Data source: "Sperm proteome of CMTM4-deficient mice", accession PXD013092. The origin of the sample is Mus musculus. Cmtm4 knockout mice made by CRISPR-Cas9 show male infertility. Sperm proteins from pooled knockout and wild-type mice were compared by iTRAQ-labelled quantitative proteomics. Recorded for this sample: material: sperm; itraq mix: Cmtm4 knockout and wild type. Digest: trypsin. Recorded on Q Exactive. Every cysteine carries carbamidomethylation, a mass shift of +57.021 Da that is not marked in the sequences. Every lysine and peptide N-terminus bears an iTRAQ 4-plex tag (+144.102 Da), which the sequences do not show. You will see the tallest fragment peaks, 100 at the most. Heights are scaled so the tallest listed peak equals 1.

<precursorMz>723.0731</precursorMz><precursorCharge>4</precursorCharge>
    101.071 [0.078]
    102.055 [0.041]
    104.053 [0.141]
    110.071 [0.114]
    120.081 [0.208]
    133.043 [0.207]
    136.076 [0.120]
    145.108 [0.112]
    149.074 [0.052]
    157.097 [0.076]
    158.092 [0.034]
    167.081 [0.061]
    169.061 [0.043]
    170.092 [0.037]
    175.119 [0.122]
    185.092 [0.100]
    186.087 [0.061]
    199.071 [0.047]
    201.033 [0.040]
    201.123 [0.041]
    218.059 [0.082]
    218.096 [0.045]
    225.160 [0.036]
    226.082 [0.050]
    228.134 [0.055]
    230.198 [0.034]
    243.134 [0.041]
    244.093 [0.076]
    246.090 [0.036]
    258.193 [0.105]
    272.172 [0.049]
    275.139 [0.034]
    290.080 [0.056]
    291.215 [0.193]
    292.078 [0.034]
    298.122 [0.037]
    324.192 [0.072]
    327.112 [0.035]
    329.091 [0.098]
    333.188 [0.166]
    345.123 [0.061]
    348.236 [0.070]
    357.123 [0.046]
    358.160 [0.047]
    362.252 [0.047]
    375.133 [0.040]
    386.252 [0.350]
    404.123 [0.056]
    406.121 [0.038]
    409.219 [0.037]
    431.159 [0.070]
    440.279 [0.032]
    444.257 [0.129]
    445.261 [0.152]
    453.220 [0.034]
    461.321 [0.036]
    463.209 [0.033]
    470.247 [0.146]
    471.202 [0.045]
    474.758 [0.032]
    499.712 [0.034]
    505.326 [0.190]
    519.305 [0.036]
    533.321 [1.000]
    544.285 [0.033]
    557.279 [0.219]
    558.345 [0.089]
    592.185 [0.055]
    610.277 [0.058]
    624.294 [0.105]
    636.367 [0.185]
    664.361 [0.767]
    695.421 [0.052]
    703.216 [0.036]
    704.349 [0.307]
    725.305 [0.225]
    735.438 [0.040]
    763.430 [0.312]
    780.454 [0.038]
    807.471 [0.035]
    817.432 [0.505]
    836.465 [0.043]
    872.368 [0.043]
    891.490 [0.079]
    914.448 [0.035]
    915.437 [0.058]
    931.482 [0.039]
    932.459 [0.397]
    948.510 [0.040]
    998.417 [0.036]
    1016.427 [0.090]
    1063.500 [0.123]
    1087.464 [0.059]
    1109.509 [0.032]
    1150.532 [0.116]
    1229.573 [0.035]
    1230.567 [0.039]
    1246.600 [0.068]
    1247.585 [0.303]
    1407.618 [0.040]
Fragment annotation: y1 at 175.119 | y3 at 333.188 | y4 at 470.247 | y5 at 557.279 | y6 at 704.349 | y7 at 817.432 | y7^2 at 409.219 | y8 at 932.459 | y9 at 1063.500 | y10 at 1150.532 | y11 at 1247.585 | y11^2 at 624.294 | y12 at 1407.618 | b1 at 258.193 | b2 at 386.252 | b3 at 533.321 | b4 at 664.361 | b5 at 763.430 | b6 at 891.490 | b7 at 948.510 | y1-NH3 at 158.092 | y4-NH3 at 453.220 | y8-H2O at 914.448 | y8-NH3 at 915.437 | y11-H2O at 1229.573 | y11-NH3 at 1230.567 | b7-NH3 at 931.482 | a1 at 230.198 | a3 at 505.326 | a4 at 636.367 | a5 at 735.438 | internal PS-CO at 157.097 | internal PS-H2O at 167.081 | internal PS at 185.092 | internal QG at 186.087 | internal GC at 218.059 | internal NM-CO at 218.096 | internal EN-H2O at 226.082 | internal VQ at 228.134 | internal EN at 244.093 | internal NM at 246.090 | internal CE at 290.080 | internal MC at 292.078 | internal CPS-H2O at 327.112 | internal CPS at 345.123 | internal ENM-H2O at 357.123 | internal ENM at 375.133 | internal CEN at 404.123 | internal NMC at 406.121 | internal PSMN(deam) at 431.159 | immonium Q at 101.071 | immonium E at 102.055 | immonium M at 104.053 | immonium H at 110.071 | immonium F at 120.081 | immonium C(cam) at 133.043 | cleaved tag at 145.108
Possible sequences: {"LQFMVQGCENMCPSMN(deam)LFSHGTR": 0.99}
Precursor error: -0.9 ppm
Matched intensity: 75%
Source protein: Acrosomal protein SP-10 (Acrv1, P50289)
Protein positions: 224-246
Protein's organism: Mus musculus
Measured neutral mass: 2888.263 Da
Order not fixed by the main ion series: C8-M11, G21-T22